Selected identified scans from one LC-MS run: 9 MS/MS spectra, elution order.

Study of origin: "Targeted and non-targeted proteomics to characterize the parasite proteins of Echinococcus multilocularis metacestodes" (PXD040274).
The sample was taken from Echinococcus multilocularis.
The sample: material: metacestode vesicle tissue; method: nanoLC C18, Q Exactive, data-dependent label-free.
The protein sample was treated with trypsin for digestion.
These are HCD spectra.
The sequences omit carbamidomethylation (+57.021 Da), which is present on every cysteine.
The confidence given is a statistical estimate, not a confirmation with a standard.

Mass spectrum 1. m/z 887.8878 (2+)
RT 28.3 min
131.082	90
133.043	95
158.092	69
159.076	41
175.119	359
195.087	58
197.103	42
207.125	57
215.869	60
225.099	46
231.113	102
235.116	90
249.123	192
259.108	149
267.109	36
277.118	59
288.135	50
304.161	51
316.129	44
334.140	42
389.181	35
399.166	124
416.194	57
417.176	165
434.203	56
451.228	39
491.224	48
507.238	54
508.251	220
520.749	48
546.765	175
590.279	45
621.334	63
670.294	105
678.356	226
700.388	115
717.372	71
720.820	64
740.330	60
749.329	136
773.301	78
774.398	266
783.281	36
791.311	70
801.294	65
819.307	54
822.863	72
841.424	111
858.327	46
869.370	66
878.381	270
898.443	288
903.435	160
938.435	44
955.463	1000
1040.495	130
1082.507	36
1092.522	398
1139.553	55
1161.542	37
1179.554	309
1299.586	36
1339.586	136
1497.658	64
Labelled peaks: 175.119 (y1 +R); 304.161 (y2 +E); 451.228 (y3 +F); 508.251 (y4 +G); 621.334 (y5 +L); 678.356 (y6 +G); 841.424 (y7 +Y); 898.443 (y8 +G); 955.463 (y9 +G); 1092.522 (y10 +H); 546.765 (y10++); 1179.554 (y11 +S); 590.279 (y11++); 1339.586 (y12 +C); 670.294 (y12++); 720.820 (y13++ +T); 1497.658 (y14 +G); 749.329 (y14++); 822.863 (y15++ +F); 277.118 (b2 +EF); 334.140 (b3 +G); 819.307 (b7); 158.092 (y1-NH3); 434.203 (y3-NH3); 491.224 (y4-NH3); 938.435 (y9-NH3); 1161.542 (y11-H2O); 740.330 (y14-H2O++); 259.108 (b2-H2O); 316.129 (b3-H2O); 417.176 (b4-H2O); 801.294 (b7-H2O); 858.327 (b8-H2O); 249.123 (a2); 791.311 (a7); 878.381 (precursor-H2O++); 131.082 (int GT-CO); 159.076 (int GT); 195.087 (int HG); 197.103 (int SH-CO); 225.099 (int SH); 133.043 (imm C(cam))
Best hit: EFGTCSHGGYGLGFER with an M+1 precursor
Probability: 0.99
Other contenders: n/a

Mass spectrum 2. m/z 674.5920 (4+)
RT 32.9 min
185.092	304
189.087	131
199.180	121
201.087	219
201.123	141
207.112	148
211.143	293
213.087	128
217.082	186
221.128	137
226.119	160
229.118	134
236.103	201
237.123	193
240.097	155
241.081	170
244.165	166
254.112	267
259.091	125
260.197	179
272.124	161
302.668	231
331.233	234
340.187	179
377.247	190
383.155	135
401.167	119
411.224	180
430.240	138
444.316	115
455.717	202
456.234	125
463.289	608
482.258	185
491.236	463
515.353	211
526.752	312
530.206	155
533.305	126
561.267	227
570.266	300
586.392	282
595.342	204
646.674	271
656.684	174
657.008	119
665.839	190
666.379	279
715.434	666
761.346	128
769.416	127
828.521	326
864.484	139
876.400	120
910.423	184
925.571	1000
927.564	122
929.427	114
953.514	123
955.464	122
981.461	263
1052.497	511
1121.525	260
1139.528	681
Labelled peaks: 260.197 (y2 +LK); 331.233 (y3 +A); 444.316 (y4 +I); 515.353 (y5 +A); 586.392 (y6 +A); 715.434 (y7 +E); 828.521 (y8 +L); 925.571 (y9 +P); 463.289 (y9++); 910.423 (b8); 455.717 (b8++); 981.461 (b9 +A); 491.236 (b9++); 1052.497 (b10 +A); 526.752 (b10++); 1139.528 (b11 +S); 570.266 (b11++); 769.416 (y15-H2O++); 1121.525 (b11-H2O); 561.267 (b11-H2O++); 761.346 (b15-H2O++); 185.092 (int SP); 189.087 (int SE-CO); 201.087 (int EA); 211.143 (int PL); 217.082 (int SE); 241.081 (int EE-H2O); 254.112 (int EAA-H2O); 259.091 (int EE); 272.124 (int EAA); 340.187 (int PLE); 401.167 (int EEAA); 411.224 (int PLEA); 482.258 (int PLEAA); 530.206 (int PSSEE); 595.342 (int PLEAAI)
Best hit: KGLHSEEEAASPSSEETPLEAAIALK with an M+1 precursor
Probability: 0.90
Other contenders: n/a
Protein's organism: Echinococcus multilocularis

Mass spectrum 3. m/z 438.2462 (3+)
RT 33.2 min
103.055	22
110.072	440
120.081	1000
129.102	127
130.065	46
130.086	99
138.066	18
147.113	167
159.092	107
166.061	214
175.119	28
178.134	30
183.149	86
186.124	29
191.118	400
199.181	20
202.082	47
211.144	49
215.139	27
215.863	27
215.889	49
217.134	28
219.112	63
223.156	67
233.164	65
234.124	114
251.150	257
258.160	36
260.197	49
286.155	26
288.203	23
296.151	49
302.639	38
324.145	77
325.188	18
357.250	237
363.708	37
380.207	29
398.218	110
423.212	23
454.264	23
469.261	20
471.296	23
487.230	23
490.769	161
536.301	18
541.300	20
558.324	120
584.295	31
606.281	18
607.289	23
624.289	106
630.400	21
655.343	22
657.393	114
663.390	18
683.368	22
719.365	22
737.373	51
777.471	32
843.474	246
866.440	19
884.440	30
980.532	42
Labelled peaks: 147.113 (y1 +K); 260.197 (y2 +L); 357.250 (y3 +P); 471.296 (y4 +N); 558.324 (y5 +S); 657.393 (y6 +V); 843.474 (y7 +W); 980.532 (y8 +H); 490.769 (y8++); 219.112 (b2 +AF); 469.261 (b4 +IH); 129.102 (y1-H2O); 130.086 (y1-NH3); 454.264 (y4-NH3); 541.300 (y5-NH3); 191.118 (a2); 183.149 (int PL-CO); 202.082 (int SN); 211.144 (int PL); 223.156 (int IH-CO); 251.150 (int IH); 258.160 (int WV-CO); 286.155 (int WV); 296.151 (int HW-CO); 324.145 (int HW); 325.188 (int NPL); 398.218 (int FIH); 423.212 (int HWV); 487.230 (int WVSN); 536.301 (int IHWV); 584.295 (int FIHW); 110.072 (imm H); 120.081 (imm F); 159.092 (imm W)
Best hit: AFIHWVSNPLK with an M+1 precursor
Probability: 0.99
Other contenders: n/a
Protein's organism: Echinococcus multilocularis

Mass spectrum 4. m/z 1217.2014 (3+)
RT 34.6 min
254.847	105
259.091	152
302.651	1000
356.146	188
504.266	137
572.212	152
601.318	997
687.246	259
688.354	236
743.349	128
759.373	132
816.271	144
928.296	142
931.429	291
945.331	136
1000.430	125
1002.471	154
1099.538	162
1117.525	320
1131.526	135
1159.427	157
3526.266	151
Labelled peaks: 504.266 (y4); 601.318 (y5 +P); 688.354 (y6 +S); 759.373 (y7 +A); 931.429 (y9 +GD); 1002.471 (y10 +A); 1131.526 (y11 +E); 1117.525 (b10); 743.349 (b7-H2O); 1099.538 (b10-H2O); 259.091 (int EE); 356.146 (int PEE); 687.246 (int PEESED)
Best hit: EKESSTVENLPEESEDEEVDLEEAGDASPKDEL with an M+1 precursor
Probability: 0.90
Other contenders: n/a

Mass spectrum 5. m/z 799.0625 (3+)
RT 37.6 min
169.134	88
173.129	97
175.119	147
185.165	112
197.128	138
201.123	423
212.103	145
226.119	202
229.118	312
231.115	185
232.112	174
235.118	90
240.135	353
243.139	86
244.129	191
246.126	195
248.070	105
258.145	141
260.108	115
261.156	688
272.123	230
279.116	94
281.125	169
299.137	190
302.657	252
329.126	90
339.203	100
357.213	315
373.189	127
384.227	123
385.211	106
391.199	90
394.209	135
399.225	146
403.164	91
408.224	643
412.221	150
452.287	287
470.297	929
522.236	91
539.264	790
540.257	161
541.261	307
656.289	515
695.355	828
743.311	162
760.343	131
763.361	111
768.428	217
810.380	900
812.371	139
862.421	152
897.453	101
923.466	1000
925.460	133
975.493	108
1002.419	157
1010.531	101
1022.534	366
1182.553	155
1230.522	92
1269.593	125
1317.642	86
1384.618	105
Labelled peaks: 261.156 (y2 +NK); 408.224 (y3 +F); 539.264 (y4 +M); 695.355 (y6 +GV); 810.380 (y7 +D); 923.466 (y8 +L); 1022.534 (y9 +V); 1182.553 (y10 +C); 1269.593 (y11 +S); 1384.618 (y12 +D); 229.118 (b2 +VE); 357.213 (b3 +K); 470.297 (b4 +I); 768.428 (b8); 244.129 (y2-NH3); 391.199 (y3-NH3); 522.236 (y4-NH3); 339.203 (b3-H2O); 452.287 (b4-H2O); 201.123 (a2); 212.103 (int PGG); 231.115 (int VM); 232.112 (int CV-CO); 240.135 (int EK-H2O); 248.070 (int SC); 258.145 (int EK); 260.108 (int CV); 272.123 (int DGV); 279.116 (int MF); 299.137 (int PGGS); 373.189 (int CVL); 385.211 (int VLDG); 403.164 (int DGVM); 412.221 (int PGGSI); 541.261 (int PGGSIE)
Best hit: VEKIPGGSIEDSCVLDGVMFNK with an M+1 precursor
Probability: 0.99
Other contenders: n/a
Protein's organism: Echinococcus multilocularis

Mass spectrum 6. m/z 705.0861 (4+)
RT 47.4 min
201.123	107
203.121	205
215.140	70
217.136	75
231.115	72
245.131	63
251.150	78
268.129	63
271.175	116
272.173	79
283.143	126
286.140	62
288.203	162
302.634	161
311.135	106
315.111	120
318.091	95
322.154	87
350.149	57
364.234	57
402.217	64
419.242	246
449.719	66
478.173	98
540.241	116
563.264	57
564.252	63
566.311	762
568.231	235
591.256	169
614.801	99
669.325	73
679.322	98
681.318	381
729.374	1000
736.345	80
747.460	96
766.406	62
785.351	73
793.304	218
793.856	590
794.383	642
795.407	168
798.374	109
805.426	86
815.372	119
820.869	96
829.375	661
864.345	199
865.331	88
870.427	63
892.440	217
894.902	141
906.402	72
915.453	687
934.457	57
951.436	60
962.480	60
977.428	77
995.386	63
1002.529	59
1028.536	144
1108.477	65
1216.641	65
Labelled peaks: 288.203 (y2 +LR); 419.242 (y3 +M); 566.311 (y4 +F); 729.374 (y5 +Y); 915.453 (y6 +W); 1028.536 (y7 +L); 318.091 (b3 +SDD); 568.231 (b5 +LH); 681.318 (b6 +L); 614.801 (b11++); 679.322 (b12++ +E); 736.345 (b13++ +N); 793.856 (b14++ +D); 829.375 (b15++ +A); 894.902 (b16++ +M); 951.436 (b17++ +L); 271.175 (y2-NH3); 402.217 (y3-NH3); 449.719 (y6-NH3++); 820.869 (b15-NH3++); 540.241 (a5); 217.136 (int ML-CO); 245.131 (int ML); 251.150 (int LH); 322.154 (int WY-CO); 350.149 (int WY); 364.234 (int LHL)
Best hit: SDDLHLIPAHEENDAMLWYFMLR with an M+1 precursor
Probability: 0.99
Other contenders: n/a
Protein's organism: Echinococcus multilocularis

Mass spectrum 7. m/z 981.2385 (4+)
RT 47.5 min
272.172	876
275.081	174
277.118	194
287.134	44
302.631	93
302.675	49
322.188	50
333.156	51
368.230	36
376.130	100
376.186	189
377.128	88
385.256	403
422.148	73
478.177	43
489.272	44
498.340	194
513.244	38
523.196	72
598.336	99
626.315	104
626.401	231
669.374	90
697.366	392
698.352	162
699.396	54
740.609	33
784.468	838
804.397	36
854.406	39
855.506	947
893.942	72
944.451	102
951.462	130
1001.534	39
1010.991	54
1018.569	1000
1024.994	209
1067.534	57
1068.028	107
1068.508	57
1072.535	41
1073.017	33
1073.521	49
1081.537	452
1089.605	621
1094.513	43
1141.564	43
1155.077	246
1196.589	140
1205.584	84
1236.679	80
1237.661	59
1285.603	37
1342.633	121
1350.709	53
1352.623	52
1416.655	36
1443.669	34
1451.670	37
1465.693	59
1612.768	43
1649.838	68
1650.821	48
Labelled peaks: 272.172 (y2 +PR); 385.256 (y3 +L); 498.340 (y4 +I); 626.401 (y5 +Q); 784.468 (y7 +SA); 855.506 (y8 +A); 1018.569 (y9 +Y); 1089.605 (y10 +A); 1236.679 (y11 +F); 1350.709 (y12 +N); 1067.534 (y18++); 277.118 (b2 +FE); 376.186 (b3 +V); 489.272 (b4 +I); 697.366 (b6 +HA); 1094.513 (b10); 1649.838 (b15); 893.942 (b16++ +H); 951.462 (b17++ +D); 1024.994 (b18++ +F); 1081.537 (b19++ +L); 1155.077 (b20++ +F); 1205.584 (b21++ +T); 1285.603 (b22++ +C); 1342.633 (b23++ +N); 944.451 (b24+++ +F); 1451.670 (b25++ +A); 368.230 (y3-NH3); 1001.534 (y9-NH3); 1072.535 (b19-H2O++); 1073.017 (b19-NH3++); 1196.589 (b21-H2O++); 669.374 (a6); 275.081 (int CN); 287.134 (int SAQ); 322.188 (int IHA); 333.156 (int NFA); 376.130 (int TCN); 422.148 (int CNF); 513.244 (int HDFL); 523.196 (int FTCN); 1068.028 (y18++ 13C); 1073.521 (b19-NH3++ 13C)
Best hit: FEVIHAPGNETLNQVHDFLFTCNFAYASAQILPR with an M+2 precursor
Probability: 0.99
Other contenders: n/a

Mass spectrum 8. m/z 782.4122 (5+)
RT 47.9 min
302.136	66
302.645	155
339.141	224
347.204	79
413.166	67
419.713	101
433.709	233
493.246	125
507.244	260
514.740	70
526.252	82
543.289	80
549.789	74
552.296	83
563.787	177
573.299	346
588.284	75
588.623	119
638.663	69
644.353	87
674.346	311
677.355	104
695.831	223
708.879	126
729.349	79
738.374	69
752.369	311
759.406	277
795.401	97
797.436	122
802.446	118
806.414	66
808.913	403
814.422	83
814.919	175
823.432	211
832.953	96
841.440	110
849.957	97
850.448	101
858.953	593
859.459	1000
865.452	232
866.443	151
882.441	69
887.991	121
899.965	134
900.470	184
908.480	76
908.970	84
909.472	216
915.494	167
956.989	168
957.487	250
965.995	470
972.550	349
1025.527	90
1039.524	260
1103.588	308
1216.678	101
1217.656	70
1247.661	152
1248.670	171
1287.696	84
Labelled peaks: 347.204 (y3 +TAR); 573.299 (y5 +PE); 674.346 (y6 +T); 802.446 (y7 +K); 859.459 (y8 +G); 972.550 (y9 +L); 1103.588 (y10 +M); 552.296 (y10++); 1216.678 (y11 +L); 1287.696 (y12 +A); 644.353 (y12++); 708.879 (y13++ +E); 759.406 (y14++ +T); 823.432 (y15++ +Q); 858.953 (y16++ +A); 915.494 (y17++ +L); 339.141 (b3 +SHN); 695.831 (b12++); 752.369 (b13++ +I); 808.913 (b14++ +L); 865.452 (b15++ +L); 908.970 (b16++ +S); 965.995 (b17++ +N); 1039.524 (b18++ +F); 543.289 (y10-H2O++); 814.422 (y15-H2O++); 814.919 (y15-NH3++); 850.448 (y16-NH3++); 899.965 (b16-H2O++); 956.989 (b17-H2O++); 957.487 (b17-NH3++); 302.136 (int TEA); 900.470 (b16-H2O++ 13C); 909.472 (b16++ 13C)
Best hit: SHNPIKNGEFHEILLSNFLAQTEALMLGKTPETAR with an M+1 precursor
Probability: 0.99
Other contenders: n/a
Protein's organism: Echinococcus multilocularis

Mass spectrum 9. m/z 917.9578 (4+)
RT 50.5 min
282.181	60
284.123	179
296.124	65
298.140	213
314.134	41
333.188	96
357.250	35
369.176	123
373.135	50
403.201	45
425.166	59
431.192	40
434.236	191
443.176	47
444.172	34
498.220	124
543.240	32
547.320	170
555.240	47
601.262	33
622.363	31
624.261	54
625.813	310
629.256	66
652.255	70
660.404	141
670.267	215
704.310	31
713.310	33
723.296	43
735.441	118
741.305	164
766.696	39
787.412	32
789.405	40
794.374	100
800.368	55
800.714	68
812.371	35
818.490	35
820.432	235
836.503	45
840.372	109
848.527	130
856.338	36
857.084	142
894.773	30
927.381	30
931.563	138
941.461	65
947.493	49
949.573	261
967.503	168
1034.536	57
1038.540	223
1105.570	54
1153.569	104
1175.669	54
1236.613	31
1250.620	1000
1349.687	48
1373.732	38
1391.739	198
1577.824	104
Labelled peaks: 333.188 (y3 +SAR); 434.236 (y4 +T); 547.320 (y5 +L); 660.404 (y6 +L); 820.432 (y7 +C); 967.503 (y8 +F); 1038.540 (y9 +A); 1153.569 (y10 +D); 1250.620 (y11 +P); 625.813 (y11++); 1349.687 (y12 +V); 735.441 (b8); 848.527 (b9 +L); 949.573 (b10 +T); 1175.669 (b12 +PE); 1391.739 (b14 +SE); 1577.824 (b15 +W); 931.563 (b10-H2O); 1373.732 (b14-H2O); 284.123 (int PDA); 296.124 (int PES-H2O); 298.140 (int PAE); 314.134 (int PES); 369.176 (int PAEA); 373.135 (int AEGD); 431.192 (int PDAF); 443.176 (int PESE); 498.220 (int PAEAE); 555.240 (int PAEAEG); 629.256 (int PESEW); 704.310 (int PDAFCL)
Best hit: LPGVGPTLLTPESEWPAEAEGDAVPDAFCLLTSAR with an M+2 precursor
Probability: 0.99
Other contenders: n/a
Protein's organism: Echinococcus multilocularis